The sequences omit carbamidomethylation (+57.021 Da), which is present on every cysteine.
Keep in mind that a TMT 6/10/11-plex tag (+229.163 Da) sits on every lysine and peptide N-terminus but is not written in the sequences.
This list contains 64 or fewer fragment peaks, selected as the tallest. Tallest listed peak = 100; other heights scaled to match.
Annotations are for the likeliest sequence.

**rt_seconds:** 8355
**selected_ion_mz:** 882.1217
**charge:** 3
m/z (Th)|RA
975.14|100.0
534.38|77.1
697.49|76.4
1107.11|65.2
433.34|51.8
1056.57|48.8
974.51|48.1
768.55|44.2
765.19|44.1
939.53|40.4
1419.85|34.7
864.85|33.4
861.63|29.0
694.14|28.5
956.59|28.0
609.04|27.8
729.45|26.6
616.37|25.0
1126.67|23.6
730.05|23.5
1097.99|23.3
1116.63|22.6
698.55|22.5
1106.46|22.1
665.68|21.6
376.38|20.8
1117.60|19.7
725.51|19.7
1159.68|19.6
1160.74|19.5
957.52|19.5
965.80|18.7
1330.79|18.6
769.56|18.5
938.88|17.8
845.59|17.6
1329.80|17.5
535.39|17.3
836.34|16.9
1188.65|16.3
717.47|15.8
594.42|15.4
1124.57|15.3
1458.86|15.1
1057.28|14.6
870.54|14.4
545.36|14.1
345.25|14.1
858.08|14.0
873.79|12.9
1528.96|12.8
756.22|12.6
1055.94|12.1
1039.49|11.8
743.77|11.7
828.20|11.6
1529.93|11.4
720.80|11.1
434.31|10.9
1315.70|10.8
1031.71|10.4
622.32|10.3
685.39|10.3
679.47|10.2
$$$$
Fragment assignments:
376.38	y1
433.34	y2
534.38	y3
697.49	y4
768.55	y5
956.59	y7
1116.63	y8
594.42	y9^2
1315.70	y11
743.77	y13^2
545.36	b3
616.37	b4
717.47	b5
861.63	b7
1031.71	b9
1159.68	b10
609.04	b11^2
1329.80	b12
665.68	b12^2
694.14	b13^2
729.45	b14^2
1528.96	b15
765.19	b15^2
873.79	b17^2
1055.94	b20^2
1106.46	b21^2
679.47	y4-H2O
756.22	b15-H2O^2
864.85	b17-H2O^2
974.51	b19^2 or b8
434.31	y2 iso1
535.39	y3 iso1
698.55	y4 iso1
769.56	y5 iso1
957.52	y7 iso1
1117.60	y8 iso1
1529.93	b15 iso1
Sequence: TDVATGSLGQGLGAACGMAYTGK
P(correct): 0.99
Molecular formula: C106[13C]8H188N28[15N]2O37S2; Theoretical neutral mass: 2643.3402 Da; Mass error: +1.2 ppm; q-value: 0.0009; Organism: Homo sapiens; Neutral mass: 2643.343 Da; Cleavage: one end was not made by the enzyme

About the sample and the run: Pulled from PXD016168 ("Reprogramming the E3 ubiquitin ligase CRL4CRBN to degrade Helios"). Origin (species): Homo sapiens. Sample conditions: run type: fraction series; strain: Jurkat; material: cells; health: T-cell acute lymphoblastic leukemia cell line; time: 4 hours; tmt channels: vehicle (DMSO) x3, ALV1 1 µM, ALV2 1 µM; fraction: 21. Protease: trypsin. The mass spectrometer used was Orbitrap Fusion Lumos, with CID as the fragmentation method. Expect fragment mass errors of up to 0.5 m/z.